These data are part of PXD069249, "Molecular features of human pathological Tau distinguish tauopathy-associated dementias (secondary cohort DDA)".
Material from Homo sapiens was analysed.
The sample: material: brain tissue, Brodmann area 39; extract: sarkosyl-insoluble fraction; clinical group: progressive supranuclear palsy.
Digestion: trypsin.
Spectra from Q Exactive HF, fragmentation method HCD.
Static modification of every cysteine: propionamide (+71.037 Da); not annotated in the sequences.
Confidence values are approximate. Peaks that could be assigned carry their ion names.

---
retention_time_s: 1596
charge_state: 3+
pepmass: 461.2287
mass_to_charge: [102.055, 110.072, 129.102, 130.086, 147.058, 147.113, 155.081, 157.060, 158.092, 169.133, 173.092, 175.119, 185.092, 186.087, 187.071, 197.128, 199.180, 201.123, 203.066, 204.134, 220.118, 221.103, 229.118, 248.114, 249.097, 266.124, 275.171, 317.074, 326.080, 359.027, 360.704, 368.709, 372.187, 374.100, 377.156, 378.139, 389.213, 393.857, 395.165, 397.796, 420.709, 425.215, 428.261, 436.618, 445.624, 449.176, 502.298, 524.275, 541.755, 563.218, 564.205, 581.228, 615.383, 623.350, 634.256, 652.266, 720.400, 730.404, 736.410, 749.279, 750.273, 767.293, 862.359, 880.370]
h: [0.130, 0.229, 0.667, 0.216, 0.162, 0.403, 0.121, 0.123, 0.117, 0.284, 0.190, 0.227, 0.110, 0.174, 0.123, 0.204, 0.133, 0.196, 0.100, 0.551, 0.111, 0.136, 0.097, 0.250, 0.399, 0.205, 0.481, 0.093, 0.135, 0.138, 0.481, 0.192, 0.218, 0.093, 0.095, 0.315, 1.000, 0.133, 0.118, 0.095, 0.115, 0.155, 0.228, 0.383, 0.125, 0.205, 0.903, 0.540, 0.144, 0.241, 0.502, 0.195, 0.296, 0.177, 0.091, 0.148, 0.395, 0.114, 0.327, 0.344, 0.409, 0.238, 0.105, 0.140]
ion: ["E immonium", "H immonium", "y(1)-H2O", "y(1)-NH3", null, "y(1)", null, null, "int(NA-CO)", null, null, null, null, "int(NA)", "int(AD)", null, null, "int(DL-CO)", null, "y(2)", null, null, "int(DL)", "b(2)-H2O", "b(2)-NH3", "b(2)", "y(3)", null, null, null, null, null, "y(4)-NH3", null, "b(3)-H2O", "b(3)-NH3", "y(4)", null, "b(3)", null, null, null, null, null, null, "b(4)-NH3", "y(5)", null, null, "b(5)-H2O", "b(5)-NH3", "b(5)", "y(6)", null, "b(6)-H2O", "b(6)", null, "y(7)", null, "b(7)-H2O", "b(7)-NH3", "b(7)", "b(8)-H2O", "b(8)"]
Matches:
- QHEADADLINAGK (0.99)
Calculated mass: 1380.6634 Da; Precursor mass error: +0.7 ppm; Explained intensity: 63%; Bonds covered: 10 of 12; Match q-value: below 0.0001; Neutral mass: 1380.664 Da